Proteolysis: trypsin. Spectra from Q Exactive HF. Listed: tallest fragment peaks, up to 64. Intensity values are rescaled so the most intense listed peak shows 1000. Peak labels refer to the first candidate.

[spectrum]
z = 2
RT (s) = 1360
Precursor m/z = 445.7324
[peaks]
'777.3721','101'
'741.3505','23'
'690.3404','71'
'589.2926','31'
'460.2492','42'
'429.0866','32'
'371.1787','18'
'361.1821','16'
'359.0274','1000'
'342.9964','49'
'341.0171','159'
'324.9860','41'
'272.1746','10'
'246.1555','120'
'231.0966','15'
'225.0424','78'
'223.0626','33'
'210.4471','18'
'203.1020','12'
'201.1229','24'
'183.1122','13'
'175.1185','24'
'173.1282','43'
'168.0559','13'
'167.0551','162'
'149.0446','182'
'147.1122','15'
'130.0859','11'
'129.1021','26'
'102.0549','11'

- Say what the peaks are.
  102.0549 imm(E) | 173.1282 a_2 | 175.1185 y_1 | 183.1122 b_2-H2O | 201.1229 b_2 | 246.1555 y_2 | 361.1821 y_3 | 460.2492 y_4 | 589.2926 y_5 | 690.3404 y_6 | 777.3721 y_7

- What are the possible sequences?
  * ISTEVDAR	99%

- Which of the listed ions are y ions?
  y1, y2, y3, y4, y5, y6 and y7.

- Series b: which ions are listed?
  b2.